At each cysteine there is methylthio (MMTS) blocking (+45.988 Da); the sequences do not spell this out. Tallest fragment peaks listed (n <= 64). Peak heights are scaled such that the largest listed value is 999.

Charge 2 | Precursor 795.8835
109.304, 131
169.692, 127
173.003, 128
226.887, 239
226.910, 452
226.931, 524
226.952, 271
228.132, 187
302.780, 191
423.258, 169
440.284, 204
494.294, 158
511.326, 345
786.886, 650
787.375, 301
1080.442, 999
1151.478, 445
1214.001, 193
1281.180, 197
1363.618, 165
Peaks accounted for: 1080.442 is y11, 1151.478 is y12 +A, 1363.618 is y14 +LV, 228.132 is b2 +QV, 440.284 is b4 +LV, 511.326 is b5 +A, 423.258 is b4-NH3, 494.294 is b5-NH3, 786.886 is precursor-H2O^2+, 787.375 is precursor-NH3^2+
Best candidate: QVLVAPGNAGTACSEK
Certainty: tentative, 60%
Competing matches: anything else [tentative, 40%]

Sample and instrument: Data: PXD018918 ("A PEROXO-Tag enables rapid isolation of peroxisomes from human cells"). Sample source (organism): Homo sapiens. The study introduces a peroxisome-targeted 3XHA epitope tag (PEROXO-Tag) and an anti-HA immunoprecipitation workflow for rapid isolation of peroxisomes from HEK293T cells, characterised by proteomics. Proteolysis: trypsin. The measurements were made on Q Exactive HF-X.